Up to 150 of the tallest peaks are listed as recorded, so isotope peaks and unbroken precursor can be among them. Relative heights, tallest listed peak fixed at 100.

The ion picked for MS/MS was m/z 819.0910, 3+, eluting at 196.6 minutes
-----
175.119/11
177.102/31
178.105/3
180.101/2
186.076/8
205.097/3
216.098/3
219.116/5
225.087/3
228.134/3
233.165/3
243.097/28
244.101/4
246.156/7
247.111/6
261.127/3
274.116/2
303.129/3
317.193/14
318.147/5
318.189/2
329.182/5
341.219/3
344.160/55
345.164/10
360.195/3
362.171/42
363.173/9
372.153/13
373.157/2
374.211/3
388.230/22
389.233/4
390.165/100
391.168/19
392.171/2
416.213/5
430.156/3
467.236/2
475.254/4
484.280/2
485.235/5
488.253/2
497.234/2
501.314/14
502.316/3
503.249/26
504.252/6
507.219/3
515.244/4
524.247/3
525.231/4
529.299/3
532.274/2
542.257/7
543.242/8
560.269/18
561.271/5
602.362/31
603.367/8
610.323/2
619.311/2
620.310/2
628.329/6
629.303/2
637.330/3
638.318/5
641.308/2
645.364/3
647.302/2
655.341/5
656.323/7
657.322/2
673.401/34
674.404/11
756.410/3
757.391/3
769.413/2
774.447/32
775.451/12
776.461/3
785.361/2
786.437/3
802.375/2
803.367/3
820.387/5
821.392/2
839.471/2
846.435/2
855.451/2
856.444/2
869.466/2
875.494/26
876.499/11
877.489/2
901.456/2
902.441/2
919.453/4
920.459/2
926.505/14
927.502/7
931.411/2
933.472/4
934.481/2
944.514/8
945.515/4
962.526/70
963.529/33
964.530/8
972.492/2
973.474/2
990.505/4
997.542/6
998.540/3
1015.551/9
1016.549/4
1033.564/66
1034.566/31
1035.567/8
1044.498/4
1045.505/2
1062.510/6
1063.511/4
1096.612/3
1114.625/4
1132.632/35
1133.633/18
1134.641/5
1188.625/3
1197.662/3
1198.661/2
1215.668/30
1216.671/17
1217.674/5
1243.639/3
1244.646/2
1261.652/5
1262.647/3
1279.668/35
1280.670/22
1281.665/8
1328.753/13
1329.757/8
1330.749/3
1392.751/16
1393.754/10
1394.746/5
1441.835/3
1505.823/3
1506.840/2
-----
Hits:
- ADGFIGSSTNLIM[Oxidation]VASTTATLAAAR (99%)
Modified residues: oxidation on M13
Formula: C104H175N29O37S
Calculated mass: 2454.2424 Da
Bond coverage: 15 of 24
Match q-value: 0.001
Protein's organism: Chlamydomonas reinhardtii
Observed mass: 2454.251 Da
Fragment assignments: y1 = 175.12 | int. GF-CO = 177.10 | int. GF-CO iso1 = 178.11 | int. GF = 205.10 | a3 = 216.10 | int. M[Oxidation]V-CO = 219.12 | int. NL = 228.13 | y2 = 246.16 | int. M[Oxidation]V = 247.11 | int. IM[Oxidation] = 261.13 | int. STN = 303.13 | y3 = 317.19 | int. M[Oxidation]VA = 318.15 | int. TNL = 329.18 | int. NLI = 341.22 | int. IM[Oxidation]V = 360.20 | int. LIM[Oxidation] = 374.21 | y4 = 388.23 | y4 iso1 = 389.23 | int. STNL = 416.21 | int. NLIM[Oxidation] = 488.25 | y5 = 501.31 | y5 iso1 = 502.32 | y6 = 602.36 | y6 iso1 = 603.37 | y7 = 673.40 | y7 iso1 = 674.40 | y8 = 774.45 | y8 iso1 = 775.45 | y8 iso2 = 776.46 | y9 = 875.49 | y9 iso1 = 876.50 | y10-H2O = 944.51 | y10-H2O iso1 = 945.52 | y10 = 962.53 | y10 iso1 = 963.53 | y10 iso2 = 964.53 | y11-H2O = 1015.55 | y11-H2O iso1 = 1016.55 | y11 = 1033.56 | y11 iso1 = 1034.57 | y11 iso2 = 1035.57 | y12-H2O = 1114.63 | y12 = 1132.63 | y12 iso1 = 1133.63 | y12 iso2 = 1134.64 | y13-CH4SO = 1215.67 | y13-CH4SO iso1 = 1216.67 | y13-CH4SO iso2 = 1217.67 | y13-H2O = 1261.65 | y13-H2O iso1 = 1262.65 | y13 = 1279.67 | y13 iso1 = 1280.67 | y13 iso2 = 1281.67 | y14-CH4SO = 1328.75 | y14-CH4SO iso1 = 1329.76 | y14 = 1392.75 | y14 iso1 = 1393.75 | y14 iso2 = 1394.75 | y15-CH4SO = 1441.84 | y15 = 1505.82

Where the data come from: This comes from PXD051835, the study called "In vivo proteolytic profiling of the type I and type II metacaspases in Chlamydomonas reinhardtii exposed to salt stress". Sample organism: Chlamydomonas reinhardtii. Sample conditions: material: cells; extract: N-terminal peptides enriched by strong cation exchange; mix: wild type (light label) and metacaspase mutant (heavy label). Protein cleavage by trypsin. The mass spectrometer used was Q Exactive HF, with HCD as the fragmentation method.